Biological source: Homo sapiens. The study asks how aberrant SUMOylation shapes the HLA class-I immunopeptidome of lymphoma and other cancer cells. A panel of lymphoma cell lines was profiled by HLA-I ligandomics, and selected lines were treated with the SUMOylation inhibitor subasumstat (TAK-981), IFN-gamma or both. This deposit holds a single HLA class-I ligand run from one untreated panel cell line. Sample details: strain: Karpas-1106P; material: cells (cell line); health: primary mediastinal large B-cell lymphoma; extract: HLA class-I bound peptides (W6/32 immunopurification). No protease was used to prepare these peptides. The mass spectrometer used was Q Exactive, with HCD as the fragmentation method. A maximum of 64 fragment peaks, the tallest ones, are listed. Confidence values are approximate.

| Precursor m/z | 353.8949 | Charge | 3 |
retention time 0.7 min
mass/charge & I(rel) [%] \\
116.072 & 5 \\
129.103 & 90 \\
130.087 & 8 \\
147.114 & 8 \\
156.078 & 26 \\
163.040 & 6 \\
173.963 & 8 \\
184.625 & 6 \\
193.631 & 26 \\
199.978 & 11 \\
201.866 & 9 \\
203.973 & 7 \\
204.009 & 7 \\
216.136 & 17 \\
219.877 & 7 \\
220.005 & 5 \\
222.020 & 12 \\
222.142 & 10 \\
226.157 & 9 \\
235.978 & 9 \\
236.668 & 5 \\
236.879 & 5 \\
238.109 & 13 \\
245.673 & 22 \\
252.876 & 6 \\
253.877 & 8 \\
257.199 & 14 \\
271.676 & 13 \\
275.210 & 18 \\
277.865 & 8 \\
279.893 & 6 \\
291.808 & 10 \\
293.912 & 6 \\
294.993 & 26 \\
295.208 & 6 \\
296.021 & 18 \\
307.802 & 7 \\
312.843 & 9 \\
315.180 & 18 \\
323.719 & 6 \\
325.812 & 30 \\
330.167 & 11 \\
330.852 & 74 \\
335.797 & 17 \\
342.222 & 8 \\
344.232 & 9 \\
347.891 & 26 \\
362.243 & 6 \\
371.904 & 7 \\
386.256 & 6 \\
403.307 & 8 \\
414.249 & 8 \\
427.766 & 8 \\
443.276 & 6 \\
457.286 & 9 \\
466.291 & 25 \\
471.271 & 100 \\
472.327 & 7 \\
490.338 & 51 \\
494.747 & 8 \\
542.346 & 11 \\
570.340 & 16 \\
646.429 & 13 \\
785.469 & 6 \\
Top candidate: GRTVGVSKKK [0.99]
Calculated monoisotopic mass: 1058.6560 Da
Backbone bonds with an ion: 7 of 9
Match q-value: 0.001
Protein: Small ribosomal subunit protein uS13 (RPS18, P62269)
Location: 143-152
Precursor neutral mass: 1058.663 Da
Peak assignments: {"b5": 471.27, "y1-H2O": 129.10, "y4": 490.34, "prec-H2O³⁺": 347.89, "y4²⁺": 245.67, "y2": 275.21, "b3": 315.18, "b6": 570.34, "y2-H2O": 257.20, "y6": 646.43, "a6": 542.35, "SKK internal": 344.23, "b9²⁺": 457.29, "y1-NH3": 130.09, "y1": 147.11, "b4": 414.25, "y3": 403.31, "y4-H2O": 472.33, "y5²⁺": 295.21, "b8": 785.47, "a5": 443.28, "y6²⁺": 323.72, "a4": 386.26, "y4-H2O²⁺": 236.67}